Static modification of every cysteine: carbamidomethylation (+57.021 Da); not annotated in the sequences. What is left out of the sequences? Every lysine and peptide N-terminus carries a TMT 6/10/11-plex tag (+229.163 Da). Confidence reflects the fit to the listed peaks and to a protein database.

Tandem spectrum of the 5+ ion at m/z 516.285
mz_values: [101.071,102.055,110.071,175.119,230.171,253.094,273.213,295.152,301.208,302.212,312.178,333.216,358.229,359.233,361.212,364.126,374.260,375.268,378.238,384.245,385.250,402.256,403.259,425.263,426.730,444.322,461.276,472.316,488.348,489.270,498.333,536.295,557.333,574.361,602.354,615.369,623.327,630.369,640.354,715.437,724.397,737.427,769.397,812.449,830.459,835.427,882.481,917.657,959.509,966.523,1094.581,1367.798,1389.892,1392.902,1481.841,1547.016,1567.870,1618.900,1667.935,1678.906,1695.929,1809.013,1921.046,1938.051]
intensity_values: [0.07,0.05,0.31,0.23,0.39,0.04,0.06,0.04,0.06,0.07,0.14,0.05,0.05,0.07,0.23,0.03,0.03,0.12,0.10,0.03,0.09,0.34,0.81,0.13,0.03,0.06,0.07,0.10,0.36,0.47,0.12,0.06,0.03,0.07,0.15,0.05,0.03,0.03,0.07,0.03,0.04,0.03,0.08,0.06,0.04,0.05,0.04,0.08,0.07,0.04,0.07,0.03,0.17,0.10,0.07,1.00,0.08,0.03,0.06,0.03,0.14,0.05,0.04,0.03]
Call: MQILEDHNKQLESQLHR - almost certain, 99%
Elemental formula: C105[13C]8H187N31[15N]2O33S
Intensity explained: 44%
Bonds covered: 14 of 16
Precursor neutral mass: 2576.389 Da
Order not shown by the fragments: E5-D6, S13-Q14
Fragment annotation: 489.270 = b(2)+ | 230.171 = cleaved tag | 110.071 = imm. H | 361.212 = b(1)+ | 175.119 = y(1)+ | 602.354 = b(3)+ | 312.178 = y(2)+ | 1695.929 = b(10)+ | 425.263 = y(3)+ | 1567.870 = b(9)+ | 769.397 = y(6)+ | 101.071 = imm. Q | 1481.841 = y(10)+ | 640.354 = y(5)+ | 959.509 = b(6)+ | 461.276 = a(2)+ | 574.361 = a(3)+ | 1667.935 = a(10)+ | 536.295 = y(4)-NH3+ | 333.216 = a(1)+ | 102.055 = imm. E | 1809.013 = b(11)+ | 882.481 = y(7)+ | 724.397 = internal DHNK | 1921.046 = b(12)-NH3+ | 295.152 = y(2)-NH3+ | 1367.798 = y(9)+ | 1618.900 = y(11)+ | 1678.906 = b(10)-NH3+ | 737.427 = internal HNKQ | 623.327 = y(5)-NH3+ | 1938.051 = b(12)+ | 715.437 = b(4)+

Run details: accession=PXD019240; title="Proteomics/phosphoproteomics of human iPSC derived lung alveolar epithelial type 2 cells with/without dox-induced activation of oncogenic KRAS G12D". In terms of species, the sample is from Homo sapiens. Conditions of this sample: strain: iPSC line with NKX2-1 GFP and SFTPC tdTomato reporters; material: iPSC-derived alveolar epithelial type 2 cells; genotype: doxycycline-inducible KRAS G12D in AAVS1; extract: whole proteome; tmt mix: doxycycline vs vehicle. Protein digestion was performed with trypsin. Acquisition was done on Q Exactive HF-X. The software merged each recognised isotope cluster into one peak at charge 1.